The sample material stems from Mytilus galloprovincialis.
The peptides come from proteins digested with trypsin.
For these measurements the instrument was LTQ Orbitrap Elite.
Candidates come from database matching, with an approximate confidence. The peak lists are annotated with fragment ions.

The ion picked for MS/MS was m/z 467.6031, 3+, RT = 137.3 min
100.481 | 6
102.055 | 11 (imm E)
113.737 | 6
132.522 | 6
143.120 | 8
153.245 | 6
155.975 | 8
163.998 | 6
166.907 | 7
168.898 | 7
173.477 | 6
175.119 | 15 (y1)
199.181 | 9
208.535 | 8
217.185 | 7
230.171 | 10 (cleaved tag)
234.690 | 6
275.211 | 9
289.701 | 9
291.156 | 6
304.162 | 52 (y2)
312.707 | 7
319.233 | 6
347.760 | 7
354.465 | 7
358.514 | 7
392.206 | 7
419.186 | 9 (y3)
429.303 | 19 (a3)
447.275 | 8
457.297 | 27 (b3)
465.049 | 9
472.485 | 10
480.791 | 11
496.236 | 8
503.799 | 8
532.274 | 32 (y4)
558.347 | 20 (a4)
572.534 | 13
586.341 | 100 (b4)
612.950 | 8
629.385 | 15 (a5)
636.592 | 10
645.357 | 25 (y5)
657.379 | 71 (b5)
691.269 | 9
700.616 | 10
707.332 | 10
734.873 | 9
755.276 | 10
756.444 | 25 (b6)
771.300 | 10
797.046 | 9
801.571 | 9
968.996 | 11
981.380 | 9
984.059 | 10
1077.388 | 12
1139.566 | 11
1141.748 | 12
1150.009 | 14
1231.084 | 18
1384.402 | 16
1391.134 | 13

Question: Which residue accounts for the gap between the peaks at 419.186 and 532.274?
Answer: The peaks are 113.088 apart, matching leucine or isoleucine (L/I) with residue mass 113.084.

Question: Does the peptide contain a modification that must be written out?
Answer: Yes, list a TMT 6/10/11-plex tag on the N-terminus.

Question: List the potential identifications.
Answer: [TMT6plex]-GGLEAVLIDER - 99%

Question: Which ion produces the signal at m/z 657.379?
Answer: mz=657.379; ion=b5; description=the first 5 residues (GGLEA), charge 1+